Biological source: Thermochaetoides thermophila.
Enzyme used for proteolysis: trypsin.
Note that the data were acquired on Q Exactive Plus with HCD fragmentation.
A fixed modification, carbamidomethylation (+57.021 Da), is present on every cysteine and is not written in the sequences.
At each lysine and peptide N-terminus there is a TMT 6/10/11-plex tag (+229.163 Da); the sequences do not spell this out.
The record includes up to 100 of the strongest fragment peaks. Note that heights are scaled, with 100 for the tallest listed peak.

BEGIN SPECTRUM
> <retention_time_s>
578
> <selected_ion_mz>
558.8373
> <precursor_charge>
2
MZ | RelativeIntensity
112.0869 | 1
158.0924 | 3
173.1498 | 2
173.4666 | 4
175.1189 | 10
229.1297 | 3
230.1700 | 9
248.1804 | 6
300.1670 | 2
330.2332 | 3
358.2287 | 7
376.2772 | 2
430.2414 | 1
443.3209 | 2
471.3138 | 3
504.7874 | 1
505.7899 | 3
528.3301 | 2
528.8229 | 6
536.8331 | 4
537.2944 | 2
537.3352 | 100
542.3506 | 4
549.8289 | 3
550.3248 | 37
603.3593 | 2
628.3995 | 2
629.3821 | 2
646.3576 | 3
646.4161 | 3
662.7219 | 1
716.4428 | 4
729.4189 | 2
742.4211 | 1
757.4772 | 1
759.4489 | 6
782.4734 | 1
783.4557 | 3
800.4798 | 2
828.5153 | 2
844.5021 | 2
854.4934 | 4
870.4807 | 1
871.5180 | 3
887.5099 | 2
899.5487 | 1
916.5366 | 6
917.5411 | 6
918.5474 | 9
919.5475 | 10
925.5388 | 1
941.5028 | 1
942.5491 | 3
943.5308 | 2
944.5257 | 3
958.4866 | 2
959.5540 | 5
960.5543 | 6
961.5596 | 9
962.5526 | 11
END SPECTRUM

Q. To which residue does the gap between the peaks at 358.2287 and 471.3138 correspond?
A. Gap: 113.0851 | Match: leucine or isoleucine (L/I) | Residue mass: 113.0841

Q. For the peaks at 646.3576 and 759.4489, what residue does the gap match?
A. A difference of 113.0913 is observed; it matches leucine or isoleucine (L/I), residue mass 113.0841.

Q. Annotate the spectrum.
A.
- 175.1189: y1
- 646.3576: y6
- 759.4489: y7
- 358.2287: b2
- 471.3138: b3
- 542.3506: b4
- 942.5491: b8
- 158.0924: y1-NH3
- 742.4211: y7-NH3
- 330.2332: a2
- 443.3209: a3
- 549.8289: precursor-H2O^2+
- 550.3248: precursor-NH3^2+
- 112.0869: R-NH3 immonium
- 230.1700: cleaved tag

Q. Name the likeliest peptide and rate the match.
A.
- AGLAFPVGR (good)